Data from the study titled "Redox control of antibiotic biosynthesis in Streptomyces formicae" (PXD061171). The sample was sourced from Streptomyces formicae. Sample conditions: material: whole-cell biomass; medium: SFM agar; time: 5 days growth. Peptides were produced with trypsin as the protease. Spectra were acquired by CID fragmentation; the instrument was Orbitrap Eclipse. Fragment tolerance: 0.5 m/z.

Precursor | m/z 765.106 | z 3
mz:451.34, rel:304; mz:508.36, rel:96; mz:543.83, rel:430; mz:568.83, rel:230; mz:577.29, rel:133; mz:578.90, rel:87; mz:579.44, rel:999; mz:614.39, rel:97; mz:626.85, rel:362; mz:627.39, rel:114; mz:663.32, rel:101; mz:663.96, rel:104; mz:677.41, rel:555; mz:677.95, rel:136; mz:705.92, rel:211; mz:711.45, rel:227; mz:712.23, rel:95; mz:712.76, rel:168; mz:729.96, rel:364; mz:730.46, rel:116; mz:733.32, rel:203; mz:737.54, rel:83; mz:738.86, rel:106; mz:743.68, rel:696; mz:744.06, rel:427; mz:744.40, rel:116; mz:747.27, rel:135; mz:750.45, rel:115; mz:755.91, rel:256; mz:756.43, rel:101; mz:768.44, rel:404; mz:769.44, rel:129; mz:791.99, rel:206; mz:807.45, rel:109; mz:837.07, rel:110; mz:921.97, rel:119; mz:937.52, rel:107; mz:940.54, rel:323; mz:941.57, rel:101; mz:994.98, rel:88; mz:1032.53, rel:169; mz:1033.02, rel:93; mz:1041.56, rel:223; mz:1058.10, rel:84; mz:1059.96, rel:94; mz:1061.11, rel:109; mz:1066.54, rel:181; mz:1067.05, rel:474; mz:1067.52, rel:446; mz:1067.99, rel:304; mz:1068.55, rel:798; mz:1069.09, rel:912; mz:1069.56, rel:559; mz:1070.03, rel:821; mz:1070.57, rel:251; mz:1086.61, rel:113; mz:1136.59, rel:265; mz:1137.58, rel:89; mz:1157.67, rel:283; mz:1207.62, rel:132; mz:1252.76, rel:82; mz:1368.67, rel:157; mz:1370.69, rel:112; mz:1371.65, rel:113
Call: (+304.21)-K(+304.21)YGEAPVGN(+0.98)GPYK(+304.21)
Probability: 0.98
Mods: a TMTpro tag on the N-terminus, a TMTpro tag on K1, deamidation on N9 and a TMTpro tag on K13
Molecular formula: C87[13C]21H168N18[15N]6O29
Explained intensity: 34%
Backbone bonds with an ion: 9 of 12
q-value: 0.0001
From protein: Dipeptide-binding ABC transporter, periplasmic substrate-binding component (KY5_5211, A0A291QEU3)
Residues the ladder does not order: Y2-E4, P6-V7
Marked peaks:
ion	m/z
y(1)	451.34
y(2)	614.39
y(3)	711.45
y(4)	768.44
y(6)	940.54
y(8)	1136.59
y(8)²⁺	568.83
y(9)	1207.62
b(1)	737.54
b(4)	1086.61
b(4)²⁺	543.83
b(5)	1157.67
b(5)²⁺	579.44
b(7)²⁺	677.41
b(8)²⁺	705.92
b(10)²⁺	791.99
b(12)²⁺	921.97
y(4)-H2O	750.45
y(4) iso1	769.44
y(6) iso1	941.57
y(8) iso1	1137.58